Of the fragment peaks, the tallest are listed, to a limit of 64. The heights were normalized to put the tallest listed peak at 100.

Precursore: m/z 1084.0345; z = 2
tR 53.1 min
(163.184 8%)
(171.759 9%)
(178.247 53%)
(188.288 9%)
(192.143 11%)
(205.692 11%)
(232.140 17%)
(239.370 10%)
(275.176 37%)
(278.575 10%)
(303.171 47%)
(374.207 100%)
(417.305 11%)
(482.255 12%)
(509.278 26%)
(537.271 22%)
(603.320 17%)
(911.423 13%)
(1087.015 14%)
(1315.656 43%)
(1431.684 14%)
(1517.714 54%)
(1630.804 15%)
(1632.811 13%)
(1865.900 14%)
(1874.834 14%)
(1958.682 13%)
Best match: [Delta:H(2)C(2)]-IYAYISDGGVQEEISQGVGR - speculative, 35%
Annotated peaks:
232.14: y2
275.18: a2
303.17: b2
374.21: b3
509.28: a4
537.27: b4
603.32: y6
1315.66: y13
1517.71: y15
1630.80: y16

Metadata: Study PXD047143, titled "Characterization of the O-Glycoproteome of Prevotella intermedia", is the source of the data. Species sampled: Prevotella intermedia ATCC 25611 = DSM 20706. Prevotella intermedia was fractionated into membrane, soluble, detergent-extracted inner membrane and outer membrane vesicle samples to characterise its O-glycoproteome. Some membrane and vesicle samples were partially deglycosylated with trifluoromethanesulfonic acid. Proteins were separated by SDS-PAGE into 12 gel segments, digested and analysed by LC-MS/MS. Experimental condition: strain: ATCC 25611. The digest was prepared with trypsin. Measurements were performed with Orbitrap Fusion Lumos as the instrument.